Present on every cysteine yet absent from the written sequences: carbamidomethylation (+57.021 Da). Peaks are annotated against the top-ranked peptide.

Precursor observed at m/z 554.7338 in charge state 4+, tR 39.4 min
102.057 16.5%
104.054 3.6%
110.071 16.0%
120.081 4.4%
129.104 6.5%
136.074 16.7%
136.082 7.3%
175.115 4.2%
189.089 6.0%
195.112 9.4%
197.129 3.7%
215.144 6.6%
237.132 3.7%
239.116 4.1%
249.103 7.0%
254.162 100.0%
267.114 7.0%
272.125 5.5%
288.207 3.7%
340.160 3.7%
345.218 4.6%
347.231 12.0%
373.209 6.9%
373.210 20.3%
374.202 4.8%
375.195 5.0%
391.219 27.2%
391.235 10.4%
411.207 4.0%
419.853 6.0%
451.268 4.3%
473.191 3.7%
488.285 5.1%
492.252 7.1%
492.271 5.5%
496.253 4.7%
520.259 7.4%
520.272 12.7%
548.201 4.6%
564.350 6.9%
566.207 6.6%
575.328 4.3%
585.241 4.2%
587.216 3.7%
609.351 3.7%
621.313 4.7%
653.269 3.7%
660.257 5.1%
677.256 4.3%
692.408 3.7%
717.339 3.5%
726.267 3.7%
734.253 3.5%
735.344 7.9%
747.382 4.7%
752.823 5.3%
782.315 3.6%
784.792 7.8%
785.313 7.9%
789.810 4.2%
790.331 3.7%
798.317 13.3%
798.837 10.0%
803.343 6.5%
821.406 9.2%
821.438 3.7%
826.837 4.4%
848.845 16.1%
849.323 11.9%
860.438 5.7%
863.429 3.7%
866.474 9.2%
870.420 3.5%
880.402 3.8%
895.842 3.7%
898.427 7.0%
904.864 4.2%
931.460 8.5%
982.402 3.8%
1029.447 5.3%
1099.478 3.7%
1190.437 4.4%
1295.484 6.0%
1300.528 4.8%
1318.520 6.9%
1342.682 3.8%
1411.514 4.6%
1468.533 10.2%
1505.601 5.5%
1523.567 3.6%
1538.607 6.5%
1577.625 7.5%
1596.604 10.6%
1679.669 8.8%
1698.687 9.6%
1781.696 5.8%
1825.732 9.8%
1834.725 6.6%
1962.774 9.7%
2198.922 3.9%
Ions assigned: {"y4": 375.195, "y5": 488.285, "y7": 747.382, "y11": 1318.520, "y13": 1538.607, "y14^2": 798.317, "y15^2": 848.845, "y16": 1825.732, "y17": 1962.774, "b2": 254.162, "b3": 391.219, "b4": 520.259, "b5": 621.313, "b7": 735.344, "b8": 898.427, "b9": 1029.447, "y10-H2O^2": 585.241, "y11-H2O": 1300.528, "y14-H2O": 1577.625, "y14-NH3^2": 789.810, "y15-NH3": 1679.669, "y16-NH3^2": 904.864, "b2-NH3": 237.132, "b3-H2O": 373.209, "b7-H2O": 717.339, "b8-H2O": 880.402, "b12-H2O^2": 726.267, "a8": 870.420, "immonium M": 104.054, "immonium H": 110.071, "immonium Y": 136.074}
Possible identities:
- RPHETGGYMLECVCLGNGK + a calcium ion in place of two protons (+37.947 Da) (site open): highly likely, 90%

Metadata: Species in the dataset: Pan troglodytes and Pongo pygmaeus. Sample details: material: seminal plasma. Digestion: trypsin. The measurements were made on Orbitrap Fusion.